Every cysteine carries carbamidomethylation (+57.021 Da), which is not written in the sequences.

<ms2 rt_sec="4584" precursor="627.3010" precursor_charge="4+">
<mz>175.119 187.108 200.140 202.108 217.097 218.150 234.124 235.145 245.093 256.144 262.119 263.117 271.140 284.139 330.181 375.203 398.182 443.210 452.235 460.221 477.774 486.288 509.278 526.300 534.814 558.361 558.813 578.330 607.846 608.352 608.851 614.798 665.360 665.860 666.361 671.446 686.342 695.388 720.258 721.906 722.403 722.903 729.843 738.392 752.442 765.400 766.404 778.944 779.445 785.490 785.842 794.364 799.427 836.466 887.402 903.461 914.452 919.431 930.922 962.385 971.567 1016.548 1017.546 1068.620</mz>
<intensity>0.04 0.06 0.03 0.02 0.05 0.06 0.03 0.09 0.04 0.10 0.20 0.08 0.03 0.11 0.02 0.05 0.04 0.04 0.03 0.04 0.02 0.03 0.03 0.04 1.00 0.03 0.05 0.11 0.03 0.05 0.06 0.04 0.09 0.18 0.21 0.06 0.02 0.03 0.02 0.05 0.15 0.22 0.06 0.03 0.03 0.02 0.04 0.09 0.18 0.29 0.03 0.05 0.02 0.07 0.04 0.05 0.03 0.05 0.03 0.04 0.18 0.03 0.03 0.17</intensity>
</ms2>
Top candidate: VYVGNLSWETEWQDLKDHMR (90%)
PTMs: none
Formula: C112H164N30O34S
Calculated mass: 2505.1747 Da
Mass error: +0.1 ppm
Intensity explained: 8%
Cleavages seen: 9 of 19
Observed mass: 2505.175 Da
Order taken from the database: V1-L6, T10-E11, W12-Q13, K16-M19
Peaks accounted for: 175.119 y1 | 235.145 a2 | 614.798 y9^2 | 686.342 y5 | 729.843 y11^2 | 794.364 y12^2 | 799.427 y6 | 887.402 y13^2 | 914.452 y7 | 930.922 y14^2
Likely interfering peptide: VSPWNLNLLAK (2+, m/z 627.86): 187.108 b2 | 218.150 y2 | 558.361 y5 | 671.446 y6 | 785.490 y7 | 971.567 y8 | 1068.620 y9

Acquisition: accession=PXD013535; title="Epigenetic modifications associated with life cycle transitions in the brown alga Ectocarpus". Organism(s): Ectocarpus siliculosus. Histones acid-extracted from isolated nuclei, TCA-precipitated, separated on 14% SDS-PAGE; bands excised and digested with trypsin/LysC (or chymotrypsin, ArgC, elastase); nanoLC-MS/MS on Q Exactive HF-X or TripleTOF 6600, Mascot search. Sample details: strain: Ec32; material: histones from isolated nuclei; extract: acid-extracted histones, SDS-PAGE gel band, protease digest. Enzyme used for proteolysis: trypsin. Instrument: Q Exactive HF-X, HCD.